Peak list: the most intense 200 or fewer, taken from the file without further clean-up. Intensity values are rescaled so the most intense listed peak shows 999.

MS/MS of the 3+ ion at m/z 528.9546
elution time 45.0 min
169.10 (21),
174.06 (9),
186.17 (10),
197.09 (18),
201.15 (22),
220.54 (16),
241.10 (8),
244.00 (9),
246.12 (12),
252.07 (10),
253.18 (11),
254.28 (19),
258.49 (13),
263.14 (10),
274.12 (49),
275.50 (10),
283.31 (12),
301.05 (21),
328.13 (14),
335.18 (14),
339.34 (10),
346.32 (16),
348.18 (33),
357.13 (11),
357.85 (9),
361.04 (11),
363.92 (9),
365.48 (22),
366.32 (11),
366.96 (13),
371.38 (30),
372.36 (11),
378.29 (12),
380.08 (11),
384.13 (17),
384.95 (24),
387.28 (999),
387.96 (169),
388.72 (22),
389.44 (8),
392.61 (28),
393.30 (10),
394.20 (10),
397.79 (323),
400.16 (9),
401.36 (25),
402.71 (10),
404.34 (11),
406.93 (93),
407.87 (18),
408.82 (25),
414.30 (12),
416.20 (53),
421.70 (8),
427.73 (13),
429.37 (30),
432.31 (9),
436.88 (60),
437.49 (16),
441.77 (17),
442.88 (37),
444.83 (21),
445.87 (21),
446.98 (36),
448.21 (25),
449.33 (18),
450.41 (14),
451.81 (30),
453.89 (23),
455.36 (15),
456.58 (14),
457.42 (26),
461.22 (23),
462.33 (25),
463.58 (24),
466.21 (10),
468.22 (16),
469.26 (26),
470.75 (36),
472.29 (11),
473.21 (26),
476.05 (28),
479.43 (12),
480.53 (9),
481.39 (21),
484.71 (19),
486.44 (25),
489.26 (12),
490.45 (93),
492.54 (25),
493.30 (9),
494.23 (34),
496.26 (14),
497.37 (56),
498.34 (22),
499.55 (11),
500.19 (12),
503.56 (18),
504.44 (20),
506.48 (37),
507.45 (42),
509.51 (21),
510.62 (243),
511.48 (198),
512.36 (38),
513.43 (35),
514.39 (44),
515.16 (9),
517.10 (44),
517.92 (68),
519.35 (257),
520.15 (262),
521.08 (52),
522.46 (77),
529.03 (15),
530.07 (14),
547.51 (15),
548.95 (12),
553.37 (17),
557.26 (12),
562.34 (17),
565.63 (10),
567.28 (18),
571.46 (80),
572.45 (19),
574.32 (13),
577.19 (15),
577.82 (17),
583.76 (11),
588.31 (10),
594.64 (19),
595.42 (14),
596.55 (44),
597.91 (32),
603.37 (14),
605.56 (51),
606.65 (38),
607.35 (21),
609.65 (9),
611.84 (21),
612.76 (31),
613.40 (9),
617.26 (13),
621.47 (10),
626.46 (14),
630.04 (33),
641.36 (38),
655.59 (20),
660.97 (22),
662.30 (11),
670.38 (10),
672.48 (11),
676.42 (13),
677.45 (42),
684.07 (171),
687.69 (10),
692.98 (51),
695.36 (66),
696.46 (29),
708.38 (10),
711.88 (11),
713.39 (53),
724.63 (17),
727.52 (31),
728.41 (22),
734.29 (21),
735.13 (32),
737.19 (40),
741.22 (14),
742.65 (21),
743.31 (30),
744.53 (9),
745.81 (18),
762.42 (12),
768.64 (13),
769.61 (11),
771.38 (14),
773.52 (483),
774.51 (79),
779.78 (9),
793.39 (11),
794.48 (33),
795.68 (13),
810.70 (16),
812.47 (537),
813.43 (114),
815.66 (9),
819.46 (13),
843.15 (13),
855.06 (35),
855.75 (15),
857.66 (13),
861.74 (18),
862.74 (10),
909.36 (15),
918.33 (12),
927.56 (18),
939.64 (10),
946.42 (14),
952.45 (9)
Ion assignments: 387.28 [y7 2+] | 812.47 [b9] | 773.52 [y7] | 397.79 [b9-H2O 2+] | 684.07 [y14-H2O 2+] | 813.43 [b9 isotope] | 406.93 [b9 2+] | 490.45 [y4] | 774.51 [y7 isotope] | 713.39 [b8] | 201.15 [b2]
Proposed peptide: VTGAADPTVPVSETLK
Confidence: strong, 90%
Mods: none; Chemical formula: C69H117N17O25; Monoisotopic mass: 1583.8407 Da; Explained intensity: 37%; Cleavages seen: 4 of 15; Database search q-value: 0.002; Protein: Phosphoribosylformylglycinamidine synthase (SAMN02745229_03150, A0A1M6BFQ8); Precursor neutral mass: 1583.842 Da; Residues the ladder does not order: V1-T2, G3-T8, P10-S12, E13-K16

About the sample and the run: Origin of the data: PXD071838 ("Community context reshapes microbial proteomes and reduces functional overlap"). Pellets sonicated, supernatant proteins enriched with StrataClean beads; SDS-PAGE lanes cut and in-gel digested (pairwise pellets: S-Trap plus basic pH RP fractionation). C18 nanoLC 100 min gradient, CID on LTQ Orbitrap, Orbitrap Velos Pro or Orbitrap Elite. The peptides result from digestion with trypsin. Tandem mass spectra were obtained by CID. Fragment tolerance: 0.5 m/z.